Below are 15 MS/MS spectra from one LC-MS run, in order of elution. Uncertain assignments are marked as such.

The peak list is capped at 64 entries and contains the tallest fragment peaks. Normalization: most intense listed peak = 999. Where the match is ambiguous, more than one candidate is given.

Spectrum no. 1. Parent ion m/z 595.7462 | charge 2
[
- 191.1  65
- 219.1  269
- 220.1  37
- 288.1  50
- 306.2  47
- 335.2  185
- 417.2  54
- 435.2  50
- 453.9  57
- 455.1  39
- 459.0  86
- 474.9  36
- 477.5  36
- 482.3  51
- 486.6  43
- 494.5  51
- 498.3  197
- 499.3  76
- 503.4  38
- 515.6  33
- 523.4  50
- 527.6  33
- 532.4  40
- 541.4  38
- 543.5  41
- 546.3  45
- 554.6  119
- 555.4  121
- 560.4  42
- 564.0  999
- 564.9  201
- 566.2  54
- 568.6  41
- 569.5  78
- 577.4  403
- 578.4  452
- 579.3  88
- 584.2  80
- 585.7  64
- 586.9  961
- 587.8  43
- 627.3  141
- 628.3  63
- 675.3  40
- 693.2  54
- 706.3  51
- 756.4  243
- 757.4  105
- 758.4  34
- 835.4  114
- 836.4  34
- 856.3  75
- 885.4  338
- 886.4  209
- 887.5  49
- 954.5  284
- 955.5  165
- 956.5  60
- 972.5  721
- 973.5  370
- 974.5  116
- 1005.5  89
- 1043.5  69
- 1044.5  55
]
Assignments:
335.2: y3+ +STK
498.3: y4+ +Y
627.3: y5+ +E
756.4: y6+ +E
885.4: y7+ +E
972.5: y8+ +S
1043.5: y9+ +A
219.1: b2+ +M(+15.99)A
306.2: b3+ +S
435.2: b4+ +E
693.2: b6+ +EE
856.3: b7+ +Y
954.5: y8-H2O+
288.1: b3-H2O+
417.2: b4-H2O+
546.3: b5-H2O+
675.3: b6-H2O+
191.1: a2+
586.9: parent-H2O++
499.3: y4+ 13C
628.3: y5+ 13C
757.4: y6+ 13C
886.4: y7+ 13C
973.5: y8+ 13C
Putative peptide: M(+15.99)ASEEEYSTK
Match probability: 99%
Other contenders: -
Modifications: oxidation on M1
Residues the ladder does not order: S8-K10

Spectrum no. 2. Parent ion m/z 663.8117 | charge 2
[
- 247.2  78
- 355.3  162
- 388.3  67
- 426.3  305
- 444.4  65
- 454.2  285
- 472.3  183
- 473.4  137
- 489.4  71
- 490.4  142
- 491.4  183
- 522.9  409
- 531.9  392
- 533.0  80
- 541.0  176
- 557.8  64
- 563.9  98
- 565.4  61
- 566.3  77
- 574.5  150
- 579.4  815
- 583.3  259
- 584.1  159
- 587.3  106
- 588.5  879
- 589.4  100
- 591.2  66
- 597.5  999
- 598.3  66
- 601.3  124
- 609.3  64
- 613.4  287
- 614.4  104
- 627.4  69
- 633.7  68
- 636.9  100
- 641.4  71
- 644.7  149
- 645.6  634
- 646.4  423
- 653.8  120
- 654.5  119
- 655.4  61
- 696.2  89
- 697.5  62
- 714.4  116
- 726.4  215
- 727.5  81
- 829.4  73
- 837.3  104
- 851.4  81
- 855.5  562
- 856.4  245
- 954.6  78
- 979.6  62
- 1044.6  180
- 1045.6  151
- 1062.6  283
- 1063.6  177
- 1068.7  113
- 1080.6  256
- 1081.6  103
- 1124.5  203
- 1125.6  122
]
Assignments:
247.2: y2+ +LD
613.4: y5+ +HQT
726.4: y6+ +I
855.5: y7+ +E
954.6: y8+ +V
1068.7: y9+ +N
472.3: b4+
601.3: b5+ +E
714.4: b6+ +I
851.4: b7+ +H
426.3: b7++
979.6: b8+ +Q
490.4: b8++
1080.6: b9+ +T
541.0: b9++
597.5: b10++ +L
454.2: b4-H2O+
583.3: b5-H2O+
697.5: b6-NH3+
1062.6: b9-H2O+
614.4: y5+ 13C
727.5: y6+ 13C
856.4: y7+ 13C
1063.6: b9-H2O+ 13C
1081.6: b9+ 13C
Putative peptide: EENVEIHQTLD
Match probability: 99%
Other contenders: -
Modifications: none
Residues the ladder does not order: none

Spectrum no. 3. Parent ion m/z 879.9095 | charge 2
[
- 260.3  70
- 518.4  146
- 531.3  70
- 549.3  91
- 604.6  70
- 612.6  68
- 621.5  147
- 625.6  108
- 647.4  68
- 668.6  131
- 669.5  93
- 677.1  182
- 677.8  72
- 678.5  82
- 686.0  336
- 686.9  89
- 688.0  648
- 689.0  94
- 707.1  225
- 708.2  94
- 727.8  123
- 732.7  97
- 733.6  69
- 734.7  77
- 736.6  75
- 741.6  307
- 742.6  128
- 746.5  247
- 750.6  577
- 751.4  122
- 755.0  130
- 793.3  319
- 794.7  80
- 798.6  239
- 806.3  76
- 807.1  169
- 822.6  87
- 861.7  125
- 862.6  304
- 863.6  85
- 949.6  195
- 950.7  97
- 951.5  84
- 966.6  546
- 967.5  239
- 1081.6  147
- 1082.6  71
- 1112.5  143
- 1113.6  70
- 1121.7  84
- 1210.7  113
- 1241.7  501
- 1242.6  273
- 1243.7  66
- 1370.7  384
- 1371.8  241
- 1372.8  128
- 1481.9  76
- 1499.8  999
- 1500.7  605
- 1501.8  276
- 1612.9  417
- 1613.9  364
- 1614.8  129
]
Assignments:
260.3: y2+ +IK
518.4: y4+ +EE
647.4: y5+ +E
966.6: y7+ +RY
1081.6: y8+ +D
1210.7: y9+ +E
755.0: y11++ +QK(+42.01)
798.6: y12++ +S
549.3: b4+
678.5: b5+ +E
793.3: b6+ +D
949.6: b7+ +R
1112.5: b8+ +Y
1241.7: b9+ +E
621.5: b9++
1370.7: b10+ +E
686.0: b10++
1499.8: b11+ +E
750.6: b11++
1612.9: b12+ +I
807.1: b12++
531.3: b4-H2O+
612.6: b9-H2O++
950.7: b7+ 13C
967.5: y7+ 13C
1082.6: y8+ 13C
1113.6: b8+ 13C
1242.6: b9+ 13C
1371.8: b10+ 13C
1500.7: b11+ 13C
1613.9: b12+ 13C
Putative peptide: YSQK(+42.01)EDRYEEEIK
Match probability: 85%
Other contenders: -
Modifications: acetylation on K4
Residues the ladder does not order: Q3-K4

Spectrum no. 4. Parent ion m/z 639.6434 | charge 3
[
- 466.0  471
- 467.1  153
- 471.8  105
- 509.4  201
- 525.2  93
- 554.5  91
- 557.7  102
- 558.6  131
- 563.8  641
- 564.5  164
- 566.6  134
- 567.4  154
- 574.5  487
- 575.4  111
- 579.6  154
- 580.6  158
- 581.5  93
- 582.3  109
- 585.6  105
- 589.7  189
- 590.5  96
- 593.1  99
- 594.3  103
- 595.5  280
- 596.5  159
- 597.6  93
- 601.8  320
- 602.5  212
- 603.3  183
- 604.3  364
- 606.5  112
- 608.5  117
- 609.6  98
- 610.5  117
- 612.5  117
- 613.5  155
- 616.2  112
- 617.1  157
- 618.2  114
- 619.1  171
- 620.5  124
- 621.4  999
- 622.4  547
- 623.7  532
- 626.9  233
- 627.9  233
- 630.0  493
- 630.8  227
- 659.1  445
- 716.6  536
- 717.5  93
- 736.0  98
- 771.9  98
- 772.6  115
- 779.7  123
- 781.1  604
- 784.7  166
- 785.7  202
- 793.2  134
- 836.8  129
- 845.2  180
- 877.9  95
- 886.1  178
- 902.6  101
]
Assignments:
567.4: y10++
659.1: y12++ +AI
716.6: y13++ +N
781.1: y14++ +E
902.6: y16++ +DK
886.1: b16++
563.8: b10++ or y15+++
Putative peptide: LDKENAIDRAEQ(+0.98)AEADK
Match probability: 35%
Other contenders: LDKENALDRAEQ(+0.98)AEADK (35%); LDKEN(+0.98)AIDRAEQAEADK (25%)

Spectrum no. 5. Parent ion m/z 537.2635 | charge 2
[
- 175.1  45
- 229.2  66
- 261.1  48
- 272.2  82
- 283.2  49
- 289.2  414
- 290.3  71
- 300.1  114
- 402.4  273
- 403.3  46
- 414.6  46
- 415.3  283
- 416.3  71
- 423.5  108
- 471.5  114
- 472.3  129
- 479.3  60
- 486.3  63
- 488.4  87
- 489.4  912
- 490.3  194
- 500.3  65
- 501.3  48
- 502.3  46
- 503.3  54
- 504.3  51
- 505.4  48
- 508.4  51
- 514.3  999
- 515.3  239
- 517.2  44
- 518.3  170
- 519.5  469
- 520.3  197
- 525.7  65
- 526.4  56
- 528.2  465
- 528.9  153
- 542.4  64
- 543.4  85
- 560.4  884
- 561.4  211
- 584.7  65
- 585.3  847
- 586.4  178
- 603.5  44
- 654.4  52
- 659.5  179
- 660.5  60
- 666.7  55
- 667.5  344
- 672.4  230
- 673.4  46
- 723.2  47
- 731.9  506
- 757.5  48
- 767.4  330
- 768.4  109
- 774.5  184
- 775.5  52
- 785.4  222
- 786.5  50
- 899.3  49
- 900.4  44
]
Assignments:
175.1: y1+ +R
289.2: y2+ +N
402.4: y3+ +L
489.4: y4+ +S
560.4: y5+ +A
659.5: y6+ +V
774.5: y7+ +D
423.5: y8++ +A
229.2: b2+ +(+27.99)-AE
300.1: b3+ +A
415.3: b4+ +D
514.3: b5+ +V
585.3: b6+ +A
672.4: b7+ +S
785.4: b8+ +L
472.3: y4-NH3+
542.4: y5-H2O+
543.4: y5-NH3+
654.4: b7-H2O+
767.4: b8-H2O+
486.3: a5+
272.2: a3+ or y2-NH3+
528.2: parent-H2O++
403.3: y3+ 13C
416.3: b4+ 13C
490.3: y4+ 13C
515.3: b5+ 13C
561.4: y5+ 13C
586.4: b6+ 13C
660.5: y6+ 13C
673.4: b7+ 13C
768.4: b8-H2O+ 13C
775.5: y7+ 13C
786.5: b8+ 13C
Putative peptide: (+27.99)-AEADVASLNR
Match probability: 90%
Other contenders: -
Modifications: formylation on the N-terminus
Residues the ladder does not order: A1-E2

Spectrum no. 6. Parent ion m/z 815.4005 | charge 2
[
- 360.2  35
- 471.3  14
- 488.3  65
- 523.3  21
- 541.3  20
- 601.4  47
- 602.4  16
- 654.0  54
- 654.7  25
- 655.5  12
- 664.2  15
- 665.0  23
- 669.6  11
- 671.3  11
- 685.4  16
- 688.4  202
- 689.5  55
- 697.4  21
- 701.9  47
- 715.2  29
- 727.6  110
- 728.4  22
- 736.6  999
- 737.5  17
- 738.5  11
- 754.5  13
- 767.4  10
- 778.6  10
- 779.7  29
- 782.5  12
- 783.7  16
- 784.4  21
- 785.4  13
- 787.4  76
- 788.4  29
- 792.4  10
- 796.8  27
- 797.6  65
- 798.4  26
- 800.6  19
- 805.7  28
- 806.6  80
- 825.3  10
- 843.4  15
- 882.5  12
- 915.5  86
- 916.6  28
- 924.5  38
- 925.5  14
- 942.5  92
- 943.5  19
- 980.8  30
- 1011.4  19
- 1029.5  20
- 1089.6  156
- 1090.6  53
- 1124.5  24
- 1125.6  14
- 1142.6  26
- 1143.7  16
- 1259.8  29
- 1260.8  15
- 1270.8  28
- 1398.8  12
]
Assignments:
360.2: y3+ +QGR
488.3: y4+ +Q
601.4: y5+ +L
688.4: y6+ +S
787.4: y7+ +V
915.5: y8+ +Q
1089.6: y9+ +C(+71.04)
1259.8: y11+ +GL
736.6: y13++ +PD
541.3: b6+
715.2: b7+ +C(+71.04)
843.4: b8+ +Q
942.5: b9+ +V
1029.5: b10+ +S
1142.6: b11+ +L
1270.8: b12+ +Q
727.6: y13-H2O++
523.3: b6-H2O+
697.4: b7-H2O+
924.5: b9-H2O+
1124.5: b11-H2O+
806.6: parent-H2O++
602.4: y5+ 13C
689.5: y6+ 13C
788.4: y7+ 13C
916.6: y8+ 13C
943.5: b9+ 13C
1090.6: y9+ 13C
1143.7: b11+ 13C
1260.8: y11+ 13C
Putative peptide: ASPDGLC(+71.04)QVSLQQGR
Match probability: 90%
Other contenders: -
Modifications: propionamide on C7
Residues the ladder does not order: A1-S2, P3-D4, G5-L6, Q13-R15

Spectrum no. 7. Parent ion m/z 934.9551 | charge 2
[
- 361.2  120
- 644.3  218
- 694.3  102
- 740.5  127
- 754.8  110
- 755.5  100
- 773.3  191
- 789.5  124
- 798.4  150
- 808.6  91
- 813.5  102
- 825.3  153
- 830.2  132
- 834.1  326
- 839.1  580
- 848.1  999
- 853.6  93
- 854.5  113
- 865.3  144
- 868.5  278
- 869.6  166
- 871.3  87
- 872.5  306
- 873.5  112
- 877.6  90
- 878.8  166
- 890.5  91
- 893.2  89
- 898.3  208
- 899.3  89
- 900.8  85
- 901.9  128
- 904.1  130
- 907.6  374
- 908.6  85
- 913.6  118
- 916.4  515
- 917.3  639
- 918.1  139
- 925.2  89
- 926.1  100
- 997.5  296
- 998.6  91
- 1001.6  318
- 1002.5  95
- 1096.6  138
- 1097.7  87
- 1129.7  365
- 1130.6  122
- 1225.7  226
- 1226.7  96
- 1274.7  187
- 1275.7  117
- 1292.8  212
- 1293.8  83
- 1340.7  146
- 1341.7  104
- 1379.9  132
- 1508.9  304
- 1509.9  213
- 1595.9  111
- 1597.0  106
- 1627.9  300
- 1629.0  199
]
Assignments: no ion series assigned
Putative peptide: unidentified

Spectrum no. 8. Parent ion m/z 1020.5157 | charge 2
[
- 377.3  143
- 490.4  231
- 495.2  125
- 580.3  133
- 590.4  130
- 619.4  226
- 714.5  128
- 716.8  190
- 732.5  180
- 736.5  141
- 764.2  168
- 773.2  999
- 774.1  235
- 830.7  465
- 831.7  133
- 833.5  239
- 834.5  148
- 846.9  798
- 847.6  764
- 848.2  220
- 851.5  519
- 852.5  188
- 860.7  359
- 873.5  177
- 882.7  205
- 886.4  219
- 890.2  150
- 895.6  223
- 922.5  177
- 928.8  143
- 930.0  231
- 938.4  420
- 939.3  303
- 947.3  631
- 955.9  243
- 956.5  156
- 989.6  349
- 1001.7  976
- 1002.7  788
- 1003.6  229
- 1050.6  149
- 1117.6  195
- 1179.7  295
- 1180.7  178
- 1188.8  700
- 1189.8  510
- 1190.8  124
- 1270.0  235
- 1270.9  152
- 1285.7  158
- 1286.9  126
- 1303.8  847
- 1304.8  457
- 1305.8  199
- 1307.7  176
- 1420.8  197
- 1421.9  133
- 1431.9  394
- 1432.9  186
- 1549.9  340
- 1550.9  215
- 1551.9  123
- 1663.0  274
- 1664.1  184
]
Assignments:
377.3: y3+ +TEK
490.4: y4+ +L
619.4: y5+ +E
732.5: y6+ +L
860.7: y7+ +K
989.6: y8+ +E
1117.6: y9+ +Q
1188.8: y10+ +A
1303.8: y11+ +D
1431.9: y12+ +K
716.8: y12++
773.2: y13++ +L
830.7: y14++ +D
495.2: b4+
736.5: b6+ +LK
851.5: b7+ +D
922.5: b8+ +A
1050.6: b9+ +Q
1179.7: b10+ +E
1307.7: b11+ +K
1420.8: b12+ +L
1549.9: b13+ +E
1663.0: b14+ +L
882.7: b15++ +T
947.3: b16++ +E
714.5: y6-H2O+
1285.7: y11-H2O+
764.2: y13-H2O++
590.4: b5-H2O+
833.5: b7-H2O+
580.3: a5+
852.5: b7+ 13C
1180.7: b10+ 13C
1189.8: y10+ 13C
1286.9: y11-H2O+ 13C
1304.8: y11+ 13C
1421.9: b12+ 13C
1432.9: y12+ 13C
1550.9: b13+ 13C
1664.1: b14+ 13C
Putative peptide: YSEDLKDAQEKLELTEK selected as M+1
Match probability: 99%
Other contenders: -
Modifications: none
Residues the ladder does not order: Y1-E3

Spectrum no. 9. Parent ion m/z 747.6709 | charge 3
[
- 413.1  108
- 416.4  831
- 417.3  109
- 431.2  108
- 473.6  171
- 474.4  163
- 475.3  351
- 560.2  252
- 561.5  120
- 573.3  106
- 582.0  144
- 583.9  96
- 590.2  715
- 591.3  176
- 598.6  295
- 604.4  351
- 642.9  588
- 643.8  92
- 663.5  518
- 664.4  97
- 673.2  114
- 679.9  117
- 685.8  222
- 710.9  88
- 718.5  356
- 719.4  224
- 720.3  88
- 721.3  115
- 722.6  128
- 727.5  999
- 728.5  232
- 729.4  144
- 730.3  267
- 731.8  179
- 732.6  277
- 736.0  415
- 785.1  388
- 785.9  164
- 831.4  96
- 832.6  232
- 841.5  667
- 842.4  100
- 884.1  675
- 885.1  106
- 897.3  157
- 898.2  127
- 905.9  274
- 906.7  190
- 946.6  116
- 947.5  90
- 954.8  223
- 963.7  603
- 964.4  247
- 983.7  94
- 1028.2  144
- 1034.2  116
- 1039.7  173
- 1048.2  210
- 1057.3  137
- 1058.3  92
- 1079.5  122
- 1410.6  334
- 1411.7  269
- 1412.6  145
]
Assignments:
475.3: y4+
590.2: y5+ +D
718.5: y6+ +K
831.4: y7+ +L
416.4: y7++
946.6: y8+ +D
582.0: y10++ +SE
663.5: y11++ +Y
727.5: y12++ +K
785.1: y13++ +D
841.5: y14++ +L
905.9: y15++ +E
604.4: y15+++
963.7: y16++ +D
642.9: y16+++
1028.2: y17++ +E
431.2: b4+
560.2: b5+ +E
673.2: b6+ +L
1079.5: b9+ +DKY
583.9: b10++ +S
1410.6: b12+ +ED
884.1: b15++ +LKD
983.7: b17++ +AQ
1048.2: b18++ +E
832.6: y14-H2O++
591.3: y5+ 13C
947.5: y8+ 13C
1411.7: b12+ 13C
Putative peptide: (+27.99)-GTEDELDKYSEDLKDAQEK
Match probability: 75%
Other contenders: GT(+27.99)EDELDKYSEDLKDAQEK (10%)
The peaks do not settle the modification site.

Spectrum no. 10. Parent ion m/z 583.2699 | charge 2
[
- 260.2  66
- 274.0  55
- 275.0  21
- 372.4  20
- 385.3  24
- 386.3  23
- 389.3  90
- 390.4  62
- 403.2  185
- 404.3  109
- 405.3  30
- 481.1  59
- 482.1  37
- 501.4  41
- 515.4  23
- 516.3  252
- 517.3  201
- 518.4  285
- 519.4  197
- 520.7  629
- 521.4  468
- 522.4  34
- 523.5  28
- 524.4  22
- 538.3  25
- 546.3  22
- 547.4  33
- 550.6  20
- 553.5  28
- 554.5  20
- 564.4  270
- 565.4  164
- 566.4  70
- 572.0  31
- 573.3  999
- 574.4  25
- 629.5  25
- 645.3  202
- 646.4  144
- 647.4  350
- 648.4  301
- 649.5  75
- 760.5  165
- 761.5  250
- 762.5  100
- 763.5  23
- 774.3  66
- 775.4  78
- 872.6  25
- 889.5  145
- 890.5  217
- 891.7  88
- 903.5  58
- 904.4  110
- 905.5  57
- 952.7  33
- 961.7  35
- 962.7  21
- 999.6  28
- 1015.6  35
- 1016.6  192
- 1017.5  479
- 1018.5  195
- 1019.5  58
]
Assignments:
372.4: y6++
775.4: b6+
1016.6: b8+ +QL
629.5: y5-NH3+
403.2: b3-NH3+
999.6: b8-NH3+
646.4: y5+ or b5+
Putative peptide: QMC(+57.02)PEEQLK selected as M+3
Match probability: 80%
Other contenders: M(+15.99)NEEKEELK (5%)
More than one sequence is compatible with the scan.

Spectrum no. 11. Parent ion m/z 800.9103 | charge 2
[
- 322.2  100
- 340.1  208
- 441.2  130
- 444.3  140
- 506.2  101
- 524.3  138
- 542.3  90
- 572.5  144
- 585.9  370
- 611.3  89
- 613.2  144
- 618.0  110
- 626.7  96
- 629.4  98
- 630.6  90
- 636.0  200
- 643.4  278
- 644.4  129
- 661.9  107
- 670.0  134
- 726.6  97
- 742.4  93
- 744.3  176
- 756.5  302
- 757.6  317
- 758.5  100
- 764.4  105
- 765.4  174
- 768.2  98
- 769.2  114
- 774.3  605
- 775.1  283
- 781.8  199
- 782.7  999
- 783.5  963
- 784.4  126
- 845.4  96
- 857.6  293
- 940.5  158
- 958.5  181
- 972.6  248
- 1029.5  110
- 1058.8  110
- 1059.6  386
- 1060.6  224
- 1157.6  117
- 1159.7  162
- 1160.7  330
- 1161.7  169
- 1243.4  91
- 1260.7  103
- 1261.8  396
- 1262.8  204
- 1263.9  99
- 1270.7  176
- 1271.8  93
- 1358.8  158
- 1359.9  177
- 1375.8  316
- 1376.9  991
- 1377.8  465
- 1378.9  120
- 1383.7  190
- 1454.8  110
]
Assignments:
444.3: y4+
572.5: y5+ +Q
643.4: y6+ +A
756.5: y7+ +L
857.6: y8+ +T
972.6: y9+ +N(+0.98)
1059.6: y10+ +S
1160.7: y11+ +T
1261.8: y12+ +T
1376.9: y13+ +D
757.6: y14++ +H
340.1: b3+ +SHD
441.2: b4+ +T
542.3: b5+ +T
629.4: b6+ +S
744.3: b7+ +N(+0.98)
845.4: b8+ +T
958.5: b9+ +L
1029.5: b10+ +A
1157.6: b11+ +Q
1270.7: b12+ +L
636.0: b12++
1383.7: b13+ +L
1454.8: b14+ +A
1358.8: y13-H2O+
322.2: b3-H2O+
524.3: b5-H2O+
611.3: b6-H2O+
940.5: b9-H2O+
644.4: y6+ 13C
1060.6: y10+ 13C
1161.7: y11+ 13C
1262.8: y12+ 13C
1271.8: b12+ 13C
1377.8: y13+ 13C
Putative peptide: SHDTTSN(+0.98)TLAQLLAK
Match probability: 99%
Other contenders: -
Modifications: deamidation on N7
Residues the ladder does not order: none

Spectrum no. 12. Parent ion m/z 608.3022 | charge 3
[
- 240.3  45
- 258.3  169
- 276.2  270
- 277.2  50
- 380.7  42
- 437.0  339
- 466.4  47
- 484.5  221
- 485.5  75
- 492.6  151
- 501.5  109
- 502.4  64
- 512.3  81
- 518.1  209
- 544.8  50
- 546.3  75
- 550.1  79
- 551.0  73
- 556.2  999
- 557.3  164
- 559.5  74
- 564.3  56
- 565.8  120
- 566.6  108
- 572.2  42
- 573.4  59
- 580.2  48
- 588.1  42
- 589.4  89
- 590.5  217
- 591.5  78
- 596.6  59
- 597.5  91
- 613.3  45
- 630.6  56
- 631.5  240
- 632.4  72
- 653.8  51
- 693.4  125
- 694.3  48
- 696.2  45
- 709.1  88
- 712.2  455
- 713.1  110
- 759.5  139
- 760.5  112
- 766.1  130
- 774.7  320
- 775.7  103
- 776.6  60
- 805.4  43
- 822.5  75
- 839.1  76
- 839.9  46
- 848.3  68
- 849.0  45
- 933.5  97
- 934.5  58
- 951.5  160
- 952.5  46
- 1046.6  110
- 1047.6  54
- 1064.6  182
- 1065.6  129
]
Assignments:
276.2: y2+ +EK
631.5: y5+ +LLE
759.5: y6+ +K
437.0: y7++ +I
565.8: y9++ +EE
630.6: y10++ +E
712.2: y11++ +Y
556.2: y13+++ +DK
564.3: b4+
693.4: b5+ +E
822.5: b6+ +E
951.5: b7+ +E
1064.6: b8+ +I
774.7: b12++
839.1: b13++ +E
258.3: y2-H2O+
492.6: y8-H2O++
546.3: b4-H2O+
805.4: b6-NH3+
933.5: b7-H2O+
1046.6: b8-H2O+
501.5: y8++ or y4-NH3+
518.1: y12+++ or y4+
632.4: y5+ 13C
694.3: b5+ 13C
934.5: b7-H2O+ 13C
952.5: b7+ 13C
1047.6: b8-H2O+ 13C
1065.6: b8+ 13C
Putative peptide: (+27.99)-EDKYEEEIKLLEEK
Match probability: 85%
Other contenders: -
Modifications: formylation on the N-terminus
Residues the ladder does not order: D2-K3, L10-E12

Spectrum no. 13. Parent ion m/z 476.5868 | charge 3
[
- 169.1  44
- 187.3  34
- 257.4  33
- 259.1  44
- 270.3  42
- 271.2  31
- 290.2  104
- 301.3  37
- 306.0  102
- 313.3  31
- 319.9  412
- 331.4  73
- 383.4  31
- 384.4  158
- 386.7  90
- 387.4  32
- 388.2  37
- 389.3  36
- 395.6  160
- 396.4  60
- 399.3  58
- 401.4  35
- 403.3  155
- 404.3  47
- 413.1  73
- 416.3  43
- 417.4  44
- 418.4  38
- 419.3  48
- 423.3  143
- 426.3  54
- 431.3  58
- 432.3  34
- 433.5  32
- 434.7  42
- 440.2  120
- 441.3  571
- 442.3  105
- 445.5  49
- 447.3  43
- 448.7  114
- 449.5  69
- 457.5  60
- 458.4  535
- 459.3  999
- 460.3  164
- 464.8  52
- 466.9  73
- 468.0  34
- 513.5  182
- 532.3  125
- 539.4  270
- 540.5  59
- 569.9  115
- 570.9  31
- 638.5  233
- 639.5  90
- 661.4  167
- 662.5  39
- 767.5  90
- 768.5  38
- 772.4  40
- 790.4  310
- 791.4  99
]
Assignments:
290.2: y2+ +DR
403.3: y3+ +L
532.3: y4+ +E
661.4: y5+ +E
331.4: y5++
790.4: y6+ +E
395.6: y6++
445.5: y7++ +V
426.3: b3+ +(+27.99)-RIQ
539.4: b4+ +L
638.5: b5+ +V
319.9: b5++
767.5: b6+ +E
384.4: b6++
448.7: b7++ +E
513.5: b8++ +E
569.9: b9++ +L
404.3: y3+ 13C
540.5: b4+ 13C
639.5: b5+ 13C
662.5: y5+ 13C
768.5: b6+ 13C
791.4: y6+ 13C
Putative peptide: (+27.99)-RIQLVEEELDR
Match probability: 70%
Other contenders: -

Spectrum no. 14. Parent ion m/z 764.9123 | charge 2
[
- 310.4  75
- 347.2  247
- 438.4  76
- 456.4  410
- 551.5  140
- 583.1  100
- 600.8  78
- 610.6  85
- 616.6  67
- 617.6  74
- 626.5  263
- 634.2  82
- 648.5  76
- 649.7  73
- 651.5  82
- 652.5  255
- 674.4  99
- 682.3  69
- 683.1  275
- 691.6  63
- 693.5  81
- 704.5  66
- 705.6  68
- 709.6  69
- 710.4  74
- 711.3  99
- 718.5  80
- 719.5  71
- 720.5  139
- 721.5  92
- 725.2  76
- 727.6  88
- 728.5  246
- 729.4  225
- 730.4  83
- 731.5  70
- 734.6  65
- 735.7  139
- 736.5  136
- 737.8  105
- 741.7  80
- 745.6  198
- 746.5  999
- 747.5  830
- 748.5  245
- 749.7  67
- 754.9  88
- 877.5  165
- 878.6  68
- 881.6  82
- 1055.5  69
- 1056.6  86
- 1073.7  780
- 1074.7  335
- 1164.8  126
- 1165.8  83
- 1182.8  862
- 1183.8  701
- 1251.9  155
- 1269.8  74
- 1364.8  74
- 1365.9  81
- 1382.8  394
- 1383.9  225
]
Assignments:
347.2: y3+ +SLQ
648.5: y6+ +STI
877.5: y8+ +DN
1073.7: y10+ +PV
456.4: b4+
652.5: b6+ +PV
881.6: b8+ +DN
1182.8: b11+ +STI
1269.8: b12+ +S
1382.8: b13+ +L
1055.5: y10-H2O+
1056.6: y10-NH3+
310.4: b3-H2O+
438.4: b4-H2O+
1364.8: b13-H2O+
878.6: y8+ 13C
1074.7: y10+ 13C
1183.8: b11+ 13C
1383.9: b13+ 13C
Putative peptide: LTLQPVDNSTISLQ
Match probability: 85%
Other contenders: -
Modifications: none
Residues the ladder does not order: L1-Q4, P5-V6, D7-N8, S9-I11

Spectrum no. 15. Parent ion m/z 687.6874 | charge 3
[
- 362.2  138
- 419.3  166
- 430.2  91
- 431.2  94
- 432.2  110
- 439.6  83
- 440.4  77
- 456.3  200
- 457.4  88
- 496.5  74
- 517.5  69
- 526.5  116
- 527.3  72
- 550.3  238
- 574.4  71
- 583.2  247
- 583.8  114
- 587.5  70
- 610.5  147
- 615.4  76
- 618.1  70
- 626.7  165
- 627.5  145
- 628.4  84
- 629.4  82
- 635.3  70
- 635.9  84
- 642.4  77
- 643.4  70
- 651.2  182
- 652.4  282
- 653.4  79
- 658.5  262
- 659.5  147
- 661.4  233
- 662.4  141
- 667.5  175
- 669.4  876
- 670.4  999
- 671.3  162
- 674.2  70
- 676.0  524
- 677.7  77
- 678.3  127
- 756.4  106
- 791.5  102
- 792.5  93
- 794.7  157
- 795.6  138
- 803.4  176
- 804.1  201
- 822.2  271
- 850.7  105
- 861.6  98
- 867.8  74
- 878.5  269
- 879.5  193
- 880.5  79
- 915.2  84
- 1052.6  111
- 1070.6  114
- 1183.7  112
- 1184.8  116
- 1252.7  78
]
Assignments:
362.2: y3+ +TNK
419.3: y4+ +G
550.3: y5+ +M
678.3: y6+ +Q
791.5: y7+ +L
878.5: y8+ +S
496.5: y9++ +I
803.4: y15++
867.8: y16++ +Q
456.3: b4+
652.4: b6+ +PV
1070.6: b10+
1183.7: b11+ +I
635.9: b12++ +S
756.4: b14++ +LQ
822.2: b15++ +M
850.7: b16++ +G
661.4: y6-NH3+
915.2: y17-H2O++
1052.6: b10-H2O+
1252.7: b12-H2O+
653.4: b6+ 13C
879.5: y8+ 13C
Putative peptide: LTLQPVDN(+0.98)STISLQMGTNK
Match probability: 80%
Other contenders: LTLQ(+0.98)PVDNSTISLQMGTNK (10%)
The peaks do not settle the modification site.

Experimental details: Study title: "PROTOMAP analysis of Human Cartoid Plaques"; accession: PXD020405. This sample is of Homo sapiens origin. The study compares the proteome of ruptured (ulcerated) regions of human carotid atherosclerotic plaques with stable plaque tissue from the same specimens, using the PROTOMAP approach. Sample conditions: material: carotid atherosclerotic plaque tissue; clinical group: carotid atherosclerosis; method: SDS-PAGE in-gel tryptic digest, label-free LC-MS/MS; fraction: gel band 14. Digested with trypsin. Tandem mass spectra were obtained by CID. Expect fragment mass errors of up to 0.5 m/z.